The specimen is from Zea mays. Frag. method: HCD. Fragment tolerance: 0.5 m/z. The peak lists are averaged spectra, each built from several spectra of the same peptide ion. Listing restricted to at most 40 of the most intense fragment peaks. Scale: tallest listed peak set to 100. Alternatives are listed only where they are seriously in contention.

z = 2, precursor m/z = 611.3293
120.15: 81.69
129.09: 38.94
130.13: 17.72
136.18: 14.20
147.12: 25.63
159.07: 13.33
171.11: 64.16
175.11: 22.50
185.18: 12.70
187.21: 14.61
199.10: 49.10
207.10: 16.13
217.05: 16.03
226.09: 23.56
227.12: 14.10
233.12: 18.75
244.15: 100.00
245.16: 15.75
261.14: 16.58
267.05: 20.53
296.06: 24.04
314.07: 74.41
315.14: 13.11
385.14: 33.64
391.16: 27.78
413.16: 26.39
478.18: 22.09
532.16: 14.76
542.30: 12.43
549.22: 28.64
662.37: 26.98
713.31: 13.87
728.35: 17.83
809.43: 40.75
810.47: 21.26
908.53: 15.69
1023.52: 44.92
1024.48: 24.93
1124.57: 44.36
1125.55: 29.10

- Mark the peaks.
  120.15: Imm-F
129.09: y_1-H2O
147.12: y_1
171.11: a_2
199.10: b_2
226.09: y_2-H2O
244.15: y_2
296.06: b_3-H2O
314.07: b_3
385.14: a_4
391.16: y_3
413.16: b_4
478.18: y_4
532.16: y_5-NH3 or a_5
542.30: b_5-H2O
549.22: y_5
662.37: y_6
809.43: y_7
810.47: y_7 M+1
908.53: y_8
1023.52: y_9
1024.48: y_9 M+1
1124.57: y_10
1125.55: y_10 M+1

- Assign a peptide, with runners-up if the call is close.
  PTDVFLASFPK
ID confidence: confident

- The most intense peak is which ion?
  m/z 244.15 represents y_2, namely the last 2 residues (PK), charge 1+.